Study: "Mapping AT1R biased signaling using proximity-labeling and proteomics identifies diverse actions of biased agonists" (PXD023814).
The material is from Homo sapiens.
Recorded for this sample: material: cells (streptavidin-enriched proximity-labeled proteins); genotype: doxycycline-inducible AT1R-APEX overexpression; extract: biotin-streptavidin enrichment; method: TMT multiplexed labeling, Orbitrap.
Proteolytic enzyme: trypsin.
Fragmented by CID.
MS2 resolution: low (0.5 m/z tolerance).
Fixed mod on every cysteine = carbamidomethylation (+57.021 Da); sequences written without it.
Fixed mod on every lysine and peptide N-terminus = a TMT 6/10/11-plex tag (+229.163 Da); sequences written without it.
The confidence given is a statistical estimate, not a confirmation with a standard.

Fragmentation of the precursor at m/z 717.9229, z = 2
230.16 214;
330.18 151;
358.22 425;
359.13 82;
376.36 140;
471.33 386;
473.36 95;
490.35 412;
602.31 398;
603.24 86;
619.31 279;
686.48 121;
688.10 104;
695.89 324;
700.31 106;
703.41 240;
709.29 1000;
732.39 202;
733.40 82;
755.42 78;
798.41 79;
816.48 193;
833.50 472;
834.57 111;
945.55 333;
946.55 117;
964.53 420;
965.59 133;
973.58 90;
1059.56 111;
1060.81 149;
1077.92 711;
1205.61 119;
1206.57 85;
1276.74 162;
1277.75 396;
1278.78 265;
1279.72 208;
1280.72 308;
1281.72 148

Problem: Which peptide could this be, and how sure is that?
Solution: QLMTLENK
Chance of being right: 0.99

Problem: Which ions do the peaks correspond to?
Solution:
ion	m/z
p-18^2+	709.29
y5	833.50
b1	358.22
y6	964.53
y2	490.35
b3	602.31
b2	471.33
b6	945.55
y3	619.31
b4	703.41
y4	732.39
b5	816.48
a1	330.18
y1	376.36
y6 isotope	965.59
b7	1059.56
y5 isotope	834.57
y2-17	473.36
b3 isotope	603.24
y4 isotope	733.40
b1 isotope	359.13
b5-18	798.41